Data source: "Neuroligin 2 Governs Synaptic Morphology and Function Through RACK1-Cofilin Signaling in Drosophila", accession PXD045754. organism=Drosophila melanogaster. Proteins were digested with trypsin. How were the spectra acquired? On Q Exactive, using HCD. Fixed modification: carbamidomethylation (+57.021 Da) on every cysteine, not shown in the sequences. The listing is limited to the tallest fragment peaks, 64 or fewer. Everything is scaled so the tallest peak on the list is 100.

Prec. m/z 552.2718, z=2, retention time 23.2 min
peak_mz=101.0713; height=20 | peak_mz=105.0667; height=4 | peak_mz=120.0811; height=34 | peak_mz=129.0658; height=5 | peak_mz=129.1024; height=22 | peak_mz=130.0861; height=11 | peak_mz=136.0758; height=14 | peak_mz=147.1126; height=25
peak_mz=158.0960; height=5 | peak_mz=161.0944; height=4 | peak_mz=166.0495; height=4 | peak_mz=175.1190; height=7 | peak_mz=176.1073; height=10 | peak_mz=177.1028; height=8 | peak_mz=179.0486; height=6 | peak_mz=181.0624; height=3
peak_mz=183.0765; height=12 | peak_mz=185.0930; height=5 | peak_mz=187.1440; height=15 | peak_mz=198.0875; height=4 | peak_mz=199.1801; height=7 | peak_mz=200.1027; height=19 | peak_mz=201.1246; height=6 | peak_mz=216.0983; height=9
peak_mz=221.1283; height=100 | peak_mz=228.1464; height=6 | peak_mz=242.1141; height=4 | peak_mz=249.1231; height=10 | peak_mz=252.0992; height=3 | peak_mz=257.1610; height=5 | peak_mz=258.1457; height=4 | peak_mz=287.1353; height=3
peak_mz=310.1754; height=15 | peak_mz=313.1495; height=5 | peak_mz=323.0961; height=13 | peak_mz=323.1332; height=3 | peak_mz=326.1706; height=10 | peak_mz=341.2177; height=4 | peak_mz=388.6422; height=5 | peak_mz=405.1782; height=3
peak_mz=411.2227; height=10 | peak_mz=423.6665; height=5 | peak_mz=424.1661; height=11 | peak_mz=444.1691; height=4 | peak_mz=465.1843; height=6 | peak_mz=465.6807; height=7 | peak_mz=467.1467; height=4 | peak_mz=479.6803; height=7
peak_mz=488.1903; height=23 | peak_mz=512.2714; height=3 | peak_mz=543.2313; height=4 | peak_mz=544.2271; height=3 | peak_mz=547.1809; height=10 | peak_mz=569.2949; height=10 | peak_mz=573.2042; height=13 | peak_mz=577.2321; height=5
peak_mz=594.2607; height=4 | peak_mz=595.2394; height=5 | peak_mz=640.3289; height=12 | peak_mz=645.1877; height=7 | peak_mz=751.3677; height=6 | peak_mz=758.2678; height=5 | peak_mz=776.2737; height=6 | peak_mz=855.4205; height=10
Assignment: TFSQAGTTYK - 99%
Modified residues: none | Monoisotopic mass: 1102.5295 Da | Intensity explained: 54% | Residues the ladder does not order: T1-F2, S3-Q4
Peaks accounted for: 147.1126 (y1+); 310.1754 (y2+); 411.2227 (y3+); 512.2714 (y4+); 569.2949 (y5+); 640.3289 (y6+); 855.4205 (y8+); 249.1231 (b2+); 129.1024 (y1-H2O+); 130.0861 (y1-NH3+); 751.3677 (y7-NH3+); 221.1283 (a2+); 129.0658 (internal AG); 198.0875 (internal SQ-H2O); 200.1027 (internal QA); 216.0983 (internal SQ); 287.1353 (internal SQA); 101.0713 (Imm-Q); 120.0811 (Imm-F); 136.0758 (Imm-Y)